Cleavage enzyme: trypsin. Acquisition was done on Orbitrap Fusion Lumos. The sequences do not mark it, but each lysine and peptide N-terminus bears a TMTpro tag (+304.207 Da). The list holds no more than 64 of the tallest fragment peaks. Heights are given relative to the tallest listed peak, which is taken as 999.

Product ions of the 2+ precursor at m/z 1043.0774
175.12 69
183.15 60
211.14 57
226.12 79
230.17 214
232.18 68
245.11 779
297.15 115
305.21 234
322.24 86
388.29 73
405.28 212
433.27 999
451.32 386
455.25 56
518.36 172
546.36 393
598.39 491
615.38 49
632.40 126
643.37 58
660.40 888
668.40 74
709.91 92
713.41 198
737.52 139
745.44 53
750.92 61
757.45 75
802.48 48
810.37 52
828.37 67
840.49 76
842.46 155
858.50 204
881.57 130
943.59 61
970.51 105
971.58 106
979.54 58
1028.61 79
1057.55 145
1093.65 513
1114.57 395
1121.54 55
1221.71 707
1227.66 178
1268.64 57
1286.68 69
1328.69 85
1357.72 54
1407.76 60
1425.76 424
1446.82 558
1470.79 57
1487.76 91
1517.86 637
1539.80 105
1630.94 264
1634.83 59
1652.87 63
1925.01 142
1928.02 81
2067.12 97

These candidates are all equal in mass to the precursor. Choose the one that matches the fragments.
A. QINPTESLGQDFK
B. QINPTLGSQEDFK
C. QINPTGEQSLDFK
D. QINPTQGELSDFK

Selected: B, QINPTLGSQEDFK. For the b and y ions, the match counts are 15 for A, 21 for B, 15 for C and 15 for D.

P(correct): 0.99
Fragment annotation: 451.32 [y1]; 598.39 [y2]; 713.41 [y3]; 842.46 [y4]; 970.51 [y5]; 1057.55 [y6]; 1114.57 [y7]; 1227.66 [y8]; 1328.69 [y9]; 1425.76 [y10]; 1539.80 [y11]; 1652.87 [y12]; 433.27 [b1]; 546.36 [b2]; 660.40 [b3]; 757.45 [b4]; 858.50 [b5]; 971.58 [b6]; 1028.61 [b7]; 1487.76 [b11]; 1634.83 [b12]; 643.37 [b3-NH3]; 840.49 [b5-H2O]; 405.28 [a1]; 518.36 [a2]; 632.40 [a3]; 943.59 [a6]; 305.21 [cleaved tag]